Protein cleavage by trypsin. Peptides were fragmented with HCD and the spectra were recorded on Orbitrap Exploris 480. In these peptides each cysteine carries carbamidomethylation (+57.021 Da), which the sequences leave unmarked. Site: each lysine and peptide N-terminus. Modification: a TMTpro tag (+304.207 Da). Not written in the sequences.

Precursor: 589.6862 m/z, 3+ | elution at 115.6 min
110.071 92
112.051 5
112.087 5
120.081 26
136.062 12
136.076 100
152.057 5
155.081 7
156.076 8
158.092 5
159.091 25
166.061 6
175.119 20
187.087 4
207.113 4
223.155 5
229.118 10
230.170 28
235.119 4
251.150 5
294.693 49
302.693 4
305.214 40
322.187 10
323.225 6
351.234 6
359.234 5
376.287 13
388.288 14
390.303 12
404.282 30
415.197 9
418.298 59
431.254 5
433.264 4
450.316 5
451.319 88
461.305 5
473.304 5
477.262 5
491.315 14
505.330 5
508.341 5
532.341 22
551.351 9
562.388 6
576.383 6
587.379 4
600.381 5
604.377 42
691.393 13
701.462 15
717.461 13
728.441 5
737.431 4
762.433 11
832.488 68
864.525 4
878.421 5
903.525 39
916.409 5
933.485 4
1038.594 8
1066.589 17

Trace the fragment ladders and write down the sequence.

The neutral mass of the precursor (m/z 589.6862, 3+) is 1766.037 Da.

Series: y; read from: C-terminus; start: water plus a proton (19.018):
y1 451.319: +432.301 = K(+304.21)
y3 701.462: +250.143 = a gap that could be H + L/I
y4 864.525: +163.063 = Y
Last y ion to whole peptide (MH+): 902.52 = a stretch of undetermined residues

Beginning at a proton (1.007), read the b ions from the N-terminus:
b1 418.298: +417.291 = L/I with the terminal +304.21
b2 604.377: +186.079 = W
b3 717.461: +113.084 = L/I
b4 832.488: +115.027 = D
b5 903.525: +71.037 = A
b6 1066.589: +163.064 = Y
(MH+ - H2O) less the final b ion: 682.44 = a stretch of undetermined residues

What the steps support is LWLDAY<250.143>K; they leave the rest open. L is written for L/I.

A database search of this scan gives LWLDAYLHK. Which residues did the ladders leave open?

The gap of 250.143 is LH, calculated 250.143.
Total: 1766.038 Da calculated, 1766.037 Da from the precursor.

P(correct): 0.99
Matched peaks: 451.319 y1 | 294.693 y2++ | 701.462 y3 | 351.234 y3++ | 864.525 y4 | 418.298 b1 | 604.377 b2 | 717.461 b3 | 832.488 b4 | 903.525 b5 | 1066.589 b6 | 390.303 a1 | 576.383 a2 | 1038.594 a6 | 223.155 internal-LH-CO | 229.118 internal-LD | 251.150 internal-LH | 415.197 internal-WLD | 110.071 imm(H) | 136.076 imm(Y) | 159.091 imm(W) | 305.214 cleaved tag